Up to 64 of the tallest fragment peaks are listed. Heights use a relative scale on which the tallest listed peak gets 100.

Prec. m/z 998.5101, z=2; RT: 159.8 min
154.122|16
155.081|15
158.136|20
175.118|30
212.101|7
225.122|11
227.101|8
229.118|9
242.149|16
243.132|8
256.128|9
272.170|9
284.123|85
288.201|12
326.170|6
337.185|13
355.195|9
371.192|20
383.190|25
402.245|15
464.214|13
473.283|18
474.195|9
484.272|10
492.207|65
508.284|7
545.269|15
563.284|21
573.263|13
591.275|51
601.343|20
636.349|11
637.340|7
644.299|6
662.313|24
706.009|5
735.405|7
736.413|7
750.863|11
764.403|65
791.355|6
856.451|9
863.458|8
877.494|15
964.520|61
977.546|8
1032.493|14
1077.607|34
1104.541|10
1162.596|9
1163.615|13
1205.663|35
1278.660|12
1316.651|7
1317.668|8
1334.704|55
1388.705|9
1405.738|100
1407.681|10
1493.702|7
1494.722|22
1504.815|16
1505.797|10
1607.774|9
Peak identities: y1 = 175.12; y2 = 288.20; y3 = 402.25; y4 = 473.28; y5 = 601.34; y6 = 764.40; y7 = 877.49; y8 = 964.52; y9 = 1077.61; y10 = 1205.66; y11 = 1334.70; y12 = 1405.74; y13 = 1504.82; b5 = 492.21; b6 = 591.28; b7 = 662.31; b8 = 791.36; b10 = 1032.49; y11-NH3 = 1317.67; y12-NH3 = 1388.71; b5-H2O = 474.20; b6-H2O = 573.26; b7-H2O = 644.30; a5 = 464.21; a6 = 563.28; internal PG = 155.08; internal PE = 227.10; internal EV = 229.12; internal QL = 242.15; internal GPE = 284.12; internal PEV = 326.17; internal EQL = 371.19; internal GPEV = 383.19
Best candidate: [-17.0265]-QPGPEVAEQLSIYQANLR
Match confidence: 0.99
Lower-ranked matches: n/a
Modifications: cyclisation to pyroglutamate on the N-terminus | Chemical formula: C88H138N24O29 | Intensity explained: 74% | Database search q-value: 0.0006 | Neutral mass: 1995.006 Da

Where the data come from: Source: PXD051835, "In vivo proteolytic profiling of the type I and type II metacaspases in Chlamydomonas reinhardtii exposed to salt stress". Material from Chlamydomonas reinhardtii was analysed. Sample conditions: material: cells; extract: N-terminal peptides enriched by strong cation exchange; mix: wild type (light label) and metacaspase mutant (heavy label). Protease for the digest: trypsin. Precursors were fragmented using HCD; instrument: Q Exactive HF.